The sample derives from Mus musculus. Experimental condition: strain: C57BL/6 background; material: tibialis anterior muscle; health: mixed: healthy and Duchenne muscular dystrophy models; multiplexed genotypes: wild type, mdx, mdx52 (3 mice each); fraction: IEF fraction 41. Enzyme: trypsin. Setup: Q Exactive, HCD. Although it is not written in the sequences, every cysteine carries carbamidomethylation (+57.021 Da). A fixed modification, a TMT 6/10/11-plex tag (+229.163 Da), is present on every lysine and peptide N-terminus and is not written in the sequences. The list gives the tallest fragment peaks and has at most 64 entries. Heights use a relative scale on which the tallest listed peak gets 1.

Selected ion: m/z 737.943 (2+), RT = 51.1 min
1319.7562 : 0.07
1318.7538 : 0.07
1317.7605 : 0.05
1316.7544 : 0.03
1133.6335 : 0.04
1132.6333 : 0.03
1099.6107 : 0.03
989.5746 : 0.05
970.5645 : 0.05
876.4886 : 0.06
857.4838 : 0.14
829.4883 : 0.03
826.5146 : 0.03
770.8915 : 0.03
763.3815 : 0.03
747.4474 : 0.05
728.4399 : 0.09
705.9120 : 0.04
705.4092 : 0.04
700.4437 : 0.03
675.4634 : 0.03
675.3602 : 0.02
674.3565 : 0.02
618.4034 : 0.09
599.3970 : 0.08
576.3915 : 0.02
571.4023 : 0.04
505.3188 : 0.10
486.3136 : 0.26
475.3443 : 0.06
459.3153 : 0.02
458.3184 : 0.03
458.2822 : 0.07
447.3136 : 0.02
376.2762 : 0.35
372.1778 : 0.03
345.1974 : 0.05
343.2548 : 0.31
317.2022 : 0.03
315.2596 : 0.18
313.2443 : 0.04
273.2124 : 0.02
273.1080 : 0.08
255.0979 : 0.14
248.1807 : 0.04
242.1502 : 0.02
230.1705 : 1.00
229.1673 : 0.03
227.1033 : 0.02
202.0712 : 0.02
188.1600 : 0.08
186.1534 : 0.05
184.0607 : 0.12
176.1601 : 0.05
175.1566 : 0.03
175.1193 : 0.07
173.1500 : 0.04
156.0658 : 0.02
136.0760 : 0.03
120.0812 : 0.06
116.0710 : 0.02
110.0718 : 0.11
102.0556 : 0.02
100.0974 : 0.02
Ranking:
1. LE[Methyl]IEELEK, highly likely, 90%
Chemical formula: C61[13C]8H117N11[15N]2O21 | Calculated monoisotopic mass: 1473.8696 Da | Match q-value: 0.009 | Protein match: Titin (Ttn, A2ASS6) | Residues: 9512-9519 | Species: Mus musculus | Order not fixed by the main ion series: none
Peak labels:
102.06  imm(E)
230.17  whole tag
315.26  a(1)
343.25  b(1)
372.18  int. IEE
376.28  y(1)
458.32  a(2)
486.31  b(2)
505.32  y(2)
571.40  a(3)
599.40  b(3)
618.40  y(3)
700.44  a(4)
728.44  b(4)
747.45  y(4)
829.49  a(5)
857.48  b(5)
876.49  y(5)
970.56  b(6)
989.57  y(6)
1099.61  b(7)
1132.63  y(7)